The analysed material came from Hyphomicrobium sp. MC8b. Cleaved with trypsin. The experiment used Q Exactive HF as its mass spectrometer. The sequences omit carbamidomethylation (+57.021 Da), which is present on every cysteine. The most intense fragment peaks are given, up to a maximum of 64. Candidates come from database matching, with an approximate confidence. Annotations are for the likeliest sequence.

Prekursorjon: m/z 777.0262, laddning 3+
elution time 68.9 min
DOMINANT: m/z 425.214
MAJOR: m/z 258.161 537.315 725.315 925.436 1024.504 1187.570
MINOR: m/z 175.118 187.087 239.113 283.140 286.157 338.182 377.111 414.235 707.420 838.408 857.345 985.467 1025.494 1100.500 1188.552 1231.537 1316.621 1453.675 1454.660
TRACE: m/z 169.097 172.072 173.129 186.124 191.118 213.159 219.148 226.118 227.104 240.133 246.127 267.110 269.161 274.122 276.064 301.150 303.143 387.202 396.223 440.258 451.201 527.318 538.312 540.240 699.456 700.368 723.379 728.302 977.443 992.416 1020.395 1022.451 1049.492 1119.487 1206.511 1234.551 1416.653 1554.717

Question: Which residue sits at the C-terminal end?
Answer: Serine, i.e. S.

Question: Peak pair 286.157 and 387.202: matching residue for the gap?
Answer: They sit 101.045 apart, and that matches threonine (T) (residue mass 101.048).

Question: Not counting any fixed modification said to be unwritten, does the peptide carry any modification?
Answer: No modifications to list.

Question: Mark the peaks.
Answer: 425.214 is y3 +YRS, 540.240 is y4 +D, 725.315 is y6 +NA, 838.408 is y7 +I, 925.436 is y8 +S, 1024.504 is y9 +V, 1187.570 is y10 +Y, 1316.621 is y11 +E, 1453.675 is y12 +H, 1554.717 is y13 +T, 1022.451 is y17^2, 286.157 is b2 +VW, 387.202 is b3 +T, 258.161 is a2, 239.113 is int(TH), 267.110 is int(HE), 276.064 is int(CD), 377.111 is int(TCD), 414.235 is int(VSIN)

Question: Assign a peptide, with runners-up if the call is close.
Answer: VWTCDLTHEYVSINADYRS
Estimated probability: 0.99

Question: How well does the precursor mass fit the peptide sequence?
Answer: The mass error is +3.7 ppm, as the calculated m/z is 777.0233.

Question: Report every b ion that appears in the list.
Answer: b2 and b3.

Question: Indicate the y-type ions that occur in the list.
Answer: y3, y4, y6, y7, y8, y9, y10, y11, y12, y13 and y17.